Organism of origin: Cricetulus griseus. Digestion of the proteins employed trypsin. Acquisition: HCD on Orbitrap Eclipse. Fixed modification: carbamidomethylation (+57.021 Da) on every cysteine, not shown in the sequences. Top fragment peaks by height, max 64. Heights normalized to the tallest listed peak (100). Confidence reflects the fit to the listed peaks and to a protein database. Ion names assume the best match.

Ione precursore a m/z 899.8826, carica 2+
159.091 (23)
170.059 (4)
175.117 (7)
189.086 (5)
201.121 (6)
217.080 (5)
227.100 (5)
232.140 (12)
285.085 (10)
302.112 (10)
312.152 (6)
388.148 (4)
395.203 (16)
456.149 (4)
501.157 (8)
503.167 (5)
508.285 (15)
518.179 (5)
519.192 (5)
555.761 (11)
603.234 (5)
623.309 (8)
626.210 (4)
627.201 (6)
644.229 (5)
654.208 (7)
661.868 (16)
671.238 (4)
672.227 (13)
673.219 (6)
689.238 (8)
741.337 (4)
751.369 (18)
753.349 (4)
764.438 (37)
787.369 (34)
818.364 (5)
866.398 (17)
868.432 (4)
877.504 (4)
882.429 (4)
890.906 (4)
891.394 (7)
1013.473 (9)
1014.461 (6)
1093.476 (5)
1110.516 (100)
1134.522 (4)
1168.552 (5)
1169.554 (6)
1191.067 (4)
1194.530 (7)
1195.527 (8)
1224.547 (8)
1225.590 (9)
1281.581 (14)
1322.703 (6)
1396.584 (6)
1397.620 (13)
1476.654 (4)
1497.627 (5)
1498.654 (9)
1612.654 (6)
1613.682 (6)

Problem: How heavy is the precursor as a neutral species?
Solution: Evaluating 2 × (m/z − 1.00728) gives 1797.751 Da.

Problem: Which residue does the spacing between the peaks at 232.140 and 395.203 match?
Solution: For a gap of 163.063, the match is tyrosine (Y), with residue mass 163.063.

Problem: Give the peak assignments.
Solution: 175.117: y1 +R, 232.140: y2 +G, 395.203: y3 +Y, 508.285: y4 +I, 623.309: y5 +D, 751.369: y6 +Q, 866.398: y7 +D, 1013.473: y8 +F, 1110.516: y9 +P, 555.761: y9++, 1224.547: y10 +N, 1281.581: y11 +G, 1396.584: y12 +D, 1612.654: y14 +DT, 302.112: b2 +WD, 518.179: b4 +TD, 689.238: b6 +GN, 1093.476: y9-NH3, 671.238: b6-H2O, 672.227: b6-NH3, 189.086: internal-DT-CO, 217.080: internal-DT, 603.234: internal-PFDQD, 159.091: imm(W)

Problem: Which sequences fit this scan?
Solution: WDTDGNPFDQDIYGR
How sure: firm, 99%

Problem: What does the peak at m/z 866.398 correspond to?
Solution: Peak m/z 866.398 -> y7: the last 7 residues (DQDIYGR), charge 1+.

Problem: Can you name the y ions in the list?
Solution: y1, y2, y3, y4, y5, y6, y7, y8, y9, y10, y11, y12 and y14.

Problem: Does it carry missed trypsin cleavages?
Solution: None were missed.

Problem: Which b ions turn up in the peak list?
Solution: b2, b4 and b6.